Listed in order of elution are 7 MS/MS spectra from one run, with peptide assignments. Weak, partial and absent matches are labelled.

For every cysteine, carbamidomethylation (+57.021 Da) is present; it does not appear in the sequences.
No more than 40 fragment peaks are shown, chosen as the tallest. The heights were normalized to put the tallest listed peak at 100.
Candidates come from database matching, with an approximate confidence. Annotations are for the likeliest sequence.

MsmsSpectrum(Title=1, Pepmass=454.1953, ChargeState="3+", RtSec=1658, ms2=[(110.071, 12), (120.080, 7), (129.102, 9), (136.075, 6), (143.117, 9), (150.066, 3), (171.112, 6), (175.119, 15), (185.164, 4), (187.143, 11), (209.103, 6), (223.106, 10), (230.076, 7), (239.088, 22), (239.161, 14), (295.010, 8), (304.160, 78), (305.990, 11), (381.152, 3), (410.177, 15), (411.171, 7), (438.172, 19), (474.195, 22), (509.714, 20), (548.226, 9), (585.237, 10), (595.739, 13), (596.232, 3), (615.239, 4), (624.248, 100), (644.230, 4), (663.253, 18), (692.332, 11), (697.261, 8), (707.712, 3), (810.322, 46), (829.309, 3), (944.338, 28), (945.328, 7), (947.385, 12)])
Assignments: 110.071 [Imm-H]; 120.080 [Imm-F]; 143.117 [a2]; 171.112 [b2]; 175.119 [y1]; 209.103 [internal-AH]; 230.076 [internal-GGD]; 304.160 [y2]; 381.152 [internal-GDAH]; 474.195 [y7++]; 509.714 [y8++]; 548.226 [y4]; 595.739 [y10++]; 615.239 [y11-H2O++]; 624.248 [y11++]; 663.253 [y5]; 810.322 [y6]; 947.385 [y7]
Putative peptide: LGGDAHFDEDER
Reliability: 0.80
Alternatives: IGGDAHFDEDER (confidence 0.20)
Leucine and isoleucine cannot be told apart here.

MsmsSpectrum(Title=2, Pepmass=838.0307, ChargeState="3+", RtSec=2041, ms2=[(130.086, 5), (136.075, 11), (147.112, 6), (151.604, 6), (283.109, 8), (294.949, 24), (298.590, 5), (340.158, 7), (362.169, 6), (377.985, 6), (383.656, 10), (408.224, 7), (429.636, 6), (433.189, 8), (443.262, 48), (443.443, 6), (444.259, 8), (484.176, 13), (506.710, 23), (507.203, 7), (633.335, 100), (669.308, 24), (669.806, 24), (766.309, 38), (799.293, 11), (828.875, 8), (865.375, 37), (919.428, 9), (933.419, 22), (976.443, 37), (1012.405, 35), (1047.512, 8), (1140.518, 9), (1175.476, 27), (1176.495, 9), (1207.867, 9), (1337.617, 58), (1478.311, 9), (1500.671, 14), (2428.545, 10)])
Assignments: 130.086 [y1-NH3]; 136.075 [Imm-Y]; 147.112 [y1]; 340.158 [internal-PQN]; 362.169 [internal-YPT]; 383.656 [b8++]; 408.224 [y3]; 433.189 [b9++]; 484.176 [b5]; 506.710 [b10++]; 633.335 [y5]; 669.308 [y12++]; 669.806 [y12++ 13C]; 766.309 [b8]; 865.375 [b9]; 919.428 [y8]; 976.443 [y9]; 1012.405 [b10]; 1175.476 [b11]; 1337.617 [y12]; 1500.671 [y13]
Putative peptide: GHSSDPNAVM(ox)YPTYGNGDPQNFK
Reliability: 0.90
Explained intensity: 69%
Source protein: Matrilysin (MMP7, P09237)

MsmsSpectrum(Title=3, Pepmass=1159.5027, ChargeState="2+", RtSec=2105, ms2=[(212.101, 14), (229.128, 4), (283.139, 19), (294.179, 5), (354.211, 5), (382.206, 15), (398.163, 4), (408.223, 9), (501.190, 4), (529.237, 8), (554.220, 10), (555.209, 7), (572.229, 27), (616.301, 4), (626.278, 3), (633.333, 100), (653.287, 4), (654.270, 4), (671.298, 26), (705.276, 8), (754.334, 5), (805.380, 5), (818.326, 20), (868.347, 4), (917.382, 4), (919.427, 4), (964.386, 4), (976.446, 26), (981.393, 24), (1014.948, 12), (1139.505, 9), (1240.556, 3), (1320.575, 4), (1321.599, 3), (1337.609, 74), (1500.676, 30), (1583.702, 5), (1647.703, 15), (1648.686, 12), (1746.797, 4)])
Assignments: 212.101 [internal-PN]; 283.139 [internal-PNA]; 294.179 [y2]; 382.206 [internal-PNAV]; 398.163 [internal-DPNA]; 408.223 [y3]; 501.190 [b5]; 554.220 [b6-H2O]; 555.209 [b6-NH3]; 572.229 [b6]; 616.301 [y5-NH3]; 633.333 [y5]; 653.287 [b7-H2O]; 654.270 [b7-NH3]; 671.298 [b7]; 754.334 [b8-CH4SO]; 805.380 [y7]; 818.326 [b8]; 919.427 [y8]; 976.446 [y9]; 981.393 [b9]; 1014.948 [y18++]; 1139.505 [y10]; 1240.556 [y11]; 1320.575 [y12-NH3]; 1337.609 [y12]; 1500.676 [y13]; 1583.702 [y14-CH4SO]; 1647.703 [y14]
Putative peptide: SSDPNAVM(ox)YPTYGNGDPQNFK
Reliability: 0.99
Explained intensity: 89%
Source protein: Matrilysin (MMP7, P09237)

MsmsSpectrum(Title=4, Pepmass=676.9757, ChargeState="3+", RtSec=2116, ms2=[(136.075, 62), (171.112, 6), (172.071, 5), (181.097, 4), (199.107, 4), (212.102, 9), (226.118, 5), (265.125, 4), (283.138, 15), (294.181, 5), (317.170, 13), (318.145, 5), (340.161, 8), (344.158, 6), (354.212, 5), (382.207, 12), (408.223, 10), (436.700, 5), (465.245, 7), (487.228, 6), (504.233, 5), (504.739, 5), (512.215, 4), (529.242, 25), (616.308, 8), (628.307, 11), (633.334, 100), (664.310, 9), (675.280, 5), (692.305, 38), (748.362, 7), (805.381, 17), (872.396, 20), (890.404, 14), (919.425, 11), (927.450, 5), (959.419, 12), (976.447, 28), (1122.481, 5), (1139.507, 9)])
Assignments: 136.075 [Imm-Y]; 171.112 [internal-AV]; 172.071 [internal-GN]; 181.097 [internal-PT-H2O]; 199.107 [internal-PT]; 212.102 [b2]; 226.118 [internal-PQ]; 283.138 [b3]; 294.181 [y2]; 317.170 [y5++]; 318.145 [internal-AVM(ox)]; 340.161 [internal-PQN]; 354.212 [a4]; 382.207 [b4]; 408.223 [y3]; 465.245 [b5-CH4SO]; 487.228 [internal-PQNF]; 512.215 [b5-NH3]; 529.242 [b5]; 616.308 [y5-NH3]; 628.307 [b6-CH4SO]; 633.334 [y5]; 664.310 [a6]; 675.280 [b6-NH3]; 692.305 [b6]; 748.362 [y6]; 805.381 [y7]; 872.396 [b8-H2O]; 890.404 [b8]; 919.425 [y8]; 959.419 [y9-NH3]; 976.447 [y9]; 1122.481 [y10-NH3]; 1139.507 [y10]
Putative peptide: PNAVM(ox)YPTYGNGDPQNFK
Reliability: 0.99
Explained intensity: 94%
Source protein: Matrilysin (MMP7, P09237)

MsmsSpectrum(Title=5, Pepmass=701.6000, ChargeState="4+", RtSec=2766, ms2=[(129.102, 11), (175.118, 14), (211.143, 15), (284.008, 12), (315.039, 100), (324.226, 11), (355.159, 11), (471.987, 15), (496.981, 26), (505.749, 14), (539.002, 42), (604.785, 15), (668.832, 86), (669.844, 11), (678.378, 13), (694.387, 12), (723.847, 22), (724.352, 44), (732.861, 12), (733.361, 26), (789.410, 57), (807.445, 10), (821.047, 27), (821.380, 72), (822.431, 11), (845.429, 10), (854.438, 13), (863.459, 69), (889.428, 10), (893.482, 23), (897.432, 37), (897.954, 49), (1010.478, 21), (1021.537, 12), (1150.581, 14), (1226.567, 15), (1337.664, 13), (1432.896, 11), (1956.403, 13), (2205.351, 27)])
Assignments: 175.118 [y1]; 211.143 [b2]; 324.226 [b3]; 355.159 [internal-PQE]; 668.832 [y10++]; 678.378 [b6]; 694.387 [y5]; 724.352 [y11-NH3++]; 732.861 [y11++]; 789.410 [y12++]; 863.459 [b9]; 893.482 [y7]; 897.432 [y14++]; 1021.537 [y8]; 1150.581 [y9]; 1226.567 [b12]
Putative peptide: LPLPQEAGGM(ox)SELQWEQAQDYLKR
Reliability: 0.99
Explained intensity: 43%
Source protein: Matrilysin (MMP7, P09237)

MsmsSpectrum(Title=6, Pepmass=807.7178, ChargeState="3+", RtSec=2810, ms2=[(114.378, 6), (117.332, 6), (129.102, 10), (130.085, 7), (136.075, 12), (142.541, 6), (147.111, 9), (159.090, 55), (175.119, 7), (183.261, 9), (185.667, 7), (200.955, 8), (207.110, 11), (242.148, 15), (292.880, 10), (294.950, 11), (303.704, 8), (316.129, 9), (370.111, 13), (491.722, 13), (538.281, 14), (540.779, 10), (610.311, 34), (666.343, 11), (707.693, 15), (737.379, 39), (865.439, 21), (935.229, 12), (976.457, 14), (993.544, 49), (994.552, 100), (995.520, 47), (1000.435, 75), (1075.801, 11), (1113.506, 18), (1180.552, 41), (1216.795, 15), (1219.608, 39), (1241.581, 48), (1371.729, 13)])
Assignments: 129.102 [y1-H2O]; 130.085 [y1-NH3]; 136.075 [Imm-Y]; 147.111 [y1]; 159.090 [Imm-W]; 242.148 [internal-LQ]; 316.129 [internal-WE]; 538.281 [y4]; 666.343 [y5]; 737.379 [y6]; 865.439 [y7]; 976.457 [y8-H2O]; 1000.435 [b10]; 1113.506 [b11]; 1180.552 [y9]; 1241.581 [b12]
Putative peptide: LPQEAGGMSELQWEQAQDYLK
Reliability: 0.90
Explained intensity: 46%
Source protein: Matrilysin (MMP7, P09237)

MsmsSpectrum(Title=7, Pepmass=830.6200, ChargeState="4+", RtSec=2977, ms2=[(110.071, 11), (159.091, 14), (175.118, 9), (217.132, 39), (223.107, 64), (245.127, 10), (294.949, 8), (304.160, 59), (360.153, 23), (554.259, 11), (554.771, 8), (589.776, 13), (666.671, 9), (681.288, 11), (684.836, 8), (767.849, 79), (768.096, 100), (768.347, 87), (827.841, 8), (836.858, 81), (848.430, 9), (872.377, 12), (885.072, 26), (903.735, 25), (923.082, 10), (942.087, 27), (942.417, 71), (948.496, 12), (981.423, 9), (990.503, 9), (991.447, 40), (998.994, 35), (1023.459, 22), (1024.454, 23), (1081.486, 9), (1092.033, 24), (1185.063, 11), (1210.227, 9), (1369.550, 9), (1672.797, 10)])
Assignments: 110.071 [Imm-H]; 175.118 [y1]; 223.107 [a2]; 304.160 [y2]; 360.153 [internal-PFD]; 768.096 [y30++++]; 768.347 [y30++++ 13C]; 836.858 [y16++]; 872.377 [y17++]; 885.072 [y26+++]; 942.417 [y28+++]; 981.423 [y19++]; 991.447 [y29+++]
Putative peptide: SYPFDGPGN(deam)TLAHAFAPGTGLGGDAHFDEDER
Reliability: 0.50
Alternatives: SYPFDGPGNTLAHAFAPGTGLGGDAHFDEDER isolated at M+1 (confidence 0.40)
Either deamidation, or the instrument picked a heavier isotope.
Source protein: Matrilysin (MMP7, P09237)

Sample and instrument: The analysed material came from Homo sapiens. The data were collected using HCD fragmentation.